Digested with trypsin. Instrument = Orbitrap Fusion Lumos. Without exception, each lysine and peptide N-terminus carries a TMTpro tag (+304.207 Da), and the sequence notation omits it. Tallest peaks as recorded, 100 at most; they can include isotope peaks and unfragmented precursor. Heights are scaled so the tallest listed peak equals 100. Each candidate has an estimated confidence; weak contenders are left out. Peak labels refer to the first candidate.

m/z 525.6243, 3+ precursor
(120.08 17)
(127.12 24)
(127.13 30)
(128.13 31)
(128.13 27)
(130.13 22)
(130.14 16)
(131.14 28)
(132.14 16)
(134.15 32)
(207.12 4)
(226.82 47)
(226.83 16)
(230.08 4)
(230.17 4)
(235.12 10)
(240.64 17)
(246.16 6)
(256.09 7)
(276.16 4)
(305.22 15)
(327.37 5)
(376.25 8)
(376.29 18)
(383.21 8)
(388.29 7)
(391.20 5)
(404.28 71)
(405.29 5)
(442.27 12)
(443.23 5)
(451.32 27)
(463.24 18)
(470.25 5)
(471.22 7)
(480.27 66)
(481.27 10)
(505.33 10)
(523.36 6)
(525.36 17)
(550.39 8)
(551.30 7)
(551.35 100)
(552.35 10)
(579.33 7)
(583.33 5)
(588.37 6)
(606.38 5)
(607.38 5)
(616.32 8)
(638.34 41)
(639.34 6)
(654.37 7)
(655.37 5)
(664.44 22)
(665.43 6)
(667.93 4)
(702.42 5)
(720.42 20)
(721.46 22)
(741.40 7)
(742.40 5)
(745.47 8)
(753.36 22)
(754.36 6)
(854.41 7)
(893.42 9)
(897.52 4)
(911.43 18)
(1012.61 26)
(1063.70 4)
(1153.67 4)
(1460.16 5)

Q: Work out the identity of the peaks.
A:
120.08	imm. F
127.12	reporter ion
127.13	reporter ion
128.13	reporter ion
128.13	reporter ion
130.13	reporter ion
130.14	reporter ion
131.14	reporter ion
132.14	reporter ion
134.15	reporter ion
207.12	int(PH-CO)
235.12	int(PH)
240.64	y4(2+)
246.16	y2
276.16	y5(2+)
305.22	intact tag
376.29	a1
383.21	y3
404.28	b1
405.29	b1 M+1
463.24	y4-NH3
480.27	y4
481.27	y4 M+1
523.36	a2
551.30	y5
551.35	b2
552.35	b2 M+1
638.34	y6
639.34	y6 M+1
664.44	b3
665.43	b3 M+1
721.46	b4
753.36	y7
854.41	y8
893.42	y9-H2O
911.43	y9

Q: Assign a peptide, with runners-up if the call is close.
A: VFLGTDSAPHAR
Probability correct: 0.99

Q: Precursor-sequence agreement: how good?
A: Calculated m/z: 525.6252; error: -1.7 ppm.

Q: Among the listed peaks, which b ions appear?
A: b1, b2, b3 and b4.

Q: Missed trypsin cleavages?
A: No.